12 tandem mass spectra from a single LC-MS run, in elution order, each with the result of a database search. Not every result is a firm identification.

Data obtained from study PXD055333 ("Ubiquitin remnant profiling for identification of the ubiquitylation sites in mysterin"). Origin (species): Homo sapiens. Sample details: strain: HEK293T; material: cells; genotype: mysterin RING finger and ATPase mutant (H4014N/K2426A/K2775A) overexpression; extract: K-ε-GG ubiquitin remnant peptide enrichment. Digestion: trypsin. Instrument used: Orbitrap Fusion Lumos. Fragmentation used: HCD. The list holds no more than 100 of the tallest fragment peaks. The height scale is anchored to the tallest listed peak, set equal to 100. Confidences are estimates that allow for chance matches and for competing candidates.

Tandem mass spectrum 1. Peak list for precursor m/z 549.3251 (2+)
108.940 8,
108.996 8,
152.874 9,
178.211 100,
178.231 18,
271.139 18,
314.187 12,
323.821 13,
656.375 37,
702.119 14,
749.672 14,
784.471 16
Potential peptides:
* AK[+114.0429]KPAAAAGAK: 0.60
Ion assignments:
* 656.375 = y8
* 784.471 = y9 +K
* 314.187 = b2 +AK[+114.0429]
* 271.139 = int AAAG

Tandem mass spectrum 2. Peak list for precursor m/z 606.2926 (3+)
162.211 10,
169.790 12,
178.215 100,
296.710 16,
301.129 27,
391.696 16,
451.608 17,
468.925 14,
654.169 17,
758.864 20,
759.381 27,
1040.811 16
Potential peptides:
* YHPDKNPNEGEK[+114.0429]FK: 0.35
* YHPDK[+114.0429]NPNEGEKFK: 0.25
Ion assignments for the leading candidate:
* 758.864 = y12++
* 301.129 = b2 +YH

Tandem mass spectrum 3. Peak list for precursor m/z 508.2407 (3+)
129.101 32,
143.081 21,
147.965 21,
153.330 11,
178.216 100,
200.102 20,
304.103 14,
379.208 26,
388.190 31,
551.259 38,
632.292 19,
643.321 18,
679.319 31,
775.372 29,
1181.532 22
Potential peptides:
* AAAQMEK[+114.0429]QGDGFR: 0.90
Bond coverage: 5 of 12
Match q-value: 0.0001
Ion assignments:
* 379.208 = y3 +GFR
* 551.259 = y5 +GD
* 679.319 = y6 +Q
* 1181.532 = y9 +MEK[+114.0429]
* 143.081 = b2 +AA

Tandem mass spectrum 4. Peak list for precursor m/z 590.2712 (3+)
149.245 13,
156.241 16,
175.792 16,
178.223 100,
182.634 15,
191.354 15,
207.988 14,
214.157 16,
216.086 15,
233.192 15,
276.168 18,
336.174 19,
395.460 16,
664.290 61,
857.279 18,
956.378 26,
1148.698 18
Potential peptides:
* QLAEK[+114.0429]EYEGSEDTR: 0.60
Ion assignments:
* 276.168 = y2 +TR
* 664.290 = y6
* 956.378 = y8 +YE
* 214.157 = a2

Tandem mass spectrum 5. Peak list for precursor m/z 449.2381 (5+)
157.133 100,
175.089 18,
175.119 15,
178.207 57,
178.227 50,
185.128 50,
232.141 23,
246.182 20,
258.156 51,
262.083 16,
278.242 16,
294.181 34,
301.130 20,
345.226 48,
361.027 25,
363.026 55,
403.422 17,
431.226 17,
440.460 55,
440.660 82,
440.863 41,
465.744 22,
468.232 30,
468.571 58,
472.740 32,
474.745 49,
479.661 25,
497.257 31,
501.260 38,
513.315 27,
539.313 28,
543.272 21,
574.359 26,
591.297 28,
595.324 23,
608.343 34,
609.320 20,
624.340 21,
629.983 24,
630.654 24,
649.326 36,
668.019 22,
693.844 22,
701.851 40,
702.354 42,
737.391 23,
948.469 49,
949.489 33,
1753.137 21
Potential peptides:
* LALK[+114.0429]YHPDKNPNEGEKFK: 0.85
Bond coverage: 6 of 17
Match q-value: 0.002
Ion assignments:
* 294.181 = y2 +FK
* 608.343 = y5 +GEK
* 737.391 = y6 +E
* 948.469 = y8 +PN
* 474.745 = y8++
* 701.851 = y12++
* 468.232 = y12+++
* 185.128 = b2 +LA
* 465.744 = y8-H2O++
* 157.133 = a2
* 702.354 = y12++ M+1

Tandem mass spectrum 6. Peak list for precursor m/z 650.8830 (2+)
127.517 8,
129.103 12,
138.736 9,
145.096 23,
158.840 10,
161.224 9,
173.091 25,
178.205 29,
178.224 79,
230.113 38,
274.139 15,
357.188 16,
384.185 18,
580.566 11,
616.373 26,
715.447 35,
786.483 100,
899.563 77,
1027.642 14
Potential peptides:
* TATQLAVNK[+114.0429]IK: 0.98
Bond coverage: 6 of 10
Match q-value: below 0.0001
Ion assignments:
* 616.373 = y4
* 715.447 = y5 +V
* 786.483 = y6 +A
* 899.563 = y7 +L
* 1027.642 = y8 +Q
* 173.091 = b2 +TA
* 274.139 = b3 +T
* 129.103 = y1-H2O
* 384.185 = b4-H2O
* 145.096 = a2
* 230.113 = int TQ
* 357.188 = int NK[+114.0429]

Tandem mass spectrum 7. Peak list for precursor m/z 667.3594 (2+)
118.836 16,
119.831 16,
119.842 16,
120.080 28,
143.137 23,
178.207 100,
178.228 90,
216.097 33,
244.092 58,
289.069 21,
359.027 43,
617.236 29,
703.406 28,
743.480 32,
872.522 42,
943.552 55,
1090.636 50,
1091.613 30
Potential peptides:
* NEFAEK[+114.0429]AGIIK: 0.70
* NEFAEKAGIIK[+114.0429]: 0.20
Ion assignments for the leading candidate:
* 743.480 = y6
* 872.522 = y7 +E
* 943.552 = y8 +A
* 1090.636 = y9 +F
* 244.092 = b2 +NE
* 216.097 = a2
* 120.080 = immonium F

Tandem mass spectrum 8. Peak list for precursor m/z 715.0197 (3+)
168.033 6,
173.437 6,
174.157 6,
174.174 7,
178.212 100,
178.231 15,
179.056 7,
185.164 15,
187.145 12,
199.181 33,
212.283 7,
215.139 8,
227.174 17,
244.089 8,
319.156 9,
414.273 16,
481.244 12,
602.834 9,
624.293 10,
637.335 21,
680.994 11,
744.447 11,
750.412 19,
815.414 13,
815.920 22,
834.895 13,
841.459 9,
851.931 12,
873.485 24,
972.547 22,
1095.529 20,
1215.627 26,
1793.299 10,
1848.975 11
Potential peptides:
* LLTFGC[+57.0215]NK[+114.0429]C[+57.0215]GQLGVGNYK: 0.90
Bond coverage: 6 of 17
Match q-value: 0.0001
Ion assignments:
* 481.244 = y4
* 637.335 = y6 +GV
* 750.412 = y7 +L
* 1095.529 = y10 +C[+57.0215]GQ
* 834.895 = y14++
* 227.174 = b2 +LL
* 624.293 = b10-H2O++
* 199.181 = a2

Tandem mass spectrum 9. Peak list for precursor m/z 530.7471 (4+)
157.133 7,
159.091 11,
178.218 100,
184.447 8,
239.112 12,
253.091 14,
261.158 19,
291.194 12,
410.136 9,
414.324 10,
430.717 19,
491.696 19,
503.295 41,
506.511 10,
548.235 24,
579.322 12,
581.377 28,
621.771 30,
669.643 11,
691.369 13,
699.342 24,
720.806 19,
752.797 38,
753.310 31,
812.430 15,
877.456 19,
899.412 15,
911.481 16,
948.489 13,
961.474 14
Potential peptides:
* HDWNYEHLFM[+15.9949]DIK[+114.0429]NK: 0.95
Bond coverage: 7 of 14
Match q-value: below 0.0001
Ion assignments:
* 261.158 = y2 +NK
* 503.295 = y3 +K[+114.0429]
* 253.091 = b2 +HD
* 491.696 = b7++
* 548.235 = b8++ +L
* 621.771 = b9++ +F
* 752.797 = b11++ +M[+15.9949]D
* 430.717 = y6-H2O++
* 410.136 = int FM[+15.9949]D
* 159.091 = immonium W

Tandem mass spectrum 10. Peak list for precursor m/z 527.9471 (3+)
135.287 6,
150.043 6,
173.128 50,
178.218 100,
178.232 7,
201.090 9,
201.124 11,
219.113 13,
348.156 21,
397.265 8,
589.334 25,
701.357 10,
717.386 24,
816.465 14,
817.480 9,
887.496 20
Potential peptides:
* SLFAEFAVQAEK[+114.0429]K: 0.80
* SLFAEFAVQAEKK[+114.0429]: 0.10
Ion assignments for the leading candidate:
* 589.334 = y4
* 717.386 = y5 +Q
* 816.465 = y6 +V
* 887.496 = y7 +A
* 201.124 = b2 +SL
* 173.128 = a2
* 201.090 = int AE
* 219.113 = int FA
* 348.156 = int FAE

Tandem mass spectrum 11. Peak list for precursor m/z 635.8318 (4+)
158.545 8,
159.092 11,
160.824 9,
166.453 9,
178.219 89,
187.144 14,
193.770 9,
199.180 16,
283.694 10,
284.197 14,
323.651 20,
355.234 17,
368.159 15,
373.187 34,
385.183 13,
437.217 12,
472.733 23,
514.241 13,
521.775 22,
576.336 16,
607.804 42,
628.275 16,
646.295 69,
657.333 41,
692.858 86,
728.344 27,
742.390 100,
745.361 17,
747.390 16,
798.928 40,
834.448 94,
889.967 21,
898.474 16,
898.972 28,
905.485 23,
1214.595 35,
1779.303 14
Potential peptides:
* QQQFNVQALVAVGDHASK[+114.0429]QMVK: 0.65
* QQQFNVQALVAVGDHASKQMVK[+114.0429]: 0.35
Ion assignments for the leading candidate:
* 834.448 = y6
* 905.485 = y7 +A
* 521.775 = y8++ +H
* 1214.595 = y10 +GD
* 607.804 = y10++
* 657.333 = y11++ +V
* 692.858 = y12++ +A
* 742.390 = y13++ +V
* 798.928 = y14++ +L
* 898.474 = y16++ +QA
* 385.183 = b3 +QQQ
* 646.295 = b5 +FN
* 745.361 = b6 +V
* 889.967 = y16-NH3++
* 368.159 = b3-NH3
* 514.241 = b4-H2O
* 628.275 = b5-H2O
* 284.197 = int ALV
* 355.234 = int ALVA
* 898.972 = y16++ M+1

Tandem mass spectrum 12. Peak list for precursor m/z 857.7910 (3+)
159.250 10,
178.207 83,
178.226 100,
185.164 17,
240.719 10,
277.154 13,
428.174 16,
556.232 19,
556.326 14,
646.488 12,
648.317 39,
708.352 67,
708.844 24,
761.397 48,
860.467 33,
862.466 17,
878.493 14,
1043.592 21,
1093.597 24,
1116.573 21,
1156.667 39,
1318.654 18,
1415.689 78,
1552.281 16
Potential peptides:
* VIQK[+114.0429]ALEFIPSDQQVINEMVR: 0.90
Bond coverage: 7 of 20
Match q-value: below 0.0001
Ion assignments:
* 648.317 = y5
* 761.397 = y6 +I
* 860.467 = y7 +V
* 1116.573 = y9 +QQ
* 1318.654 = y11 +SD
* 1415.689 = y12 +P
* 708.352 = y12++
* 1043.592 = b8
* 1156.667 = b9 +I
* 878.493 = b7-H2O
* 185.164 = a2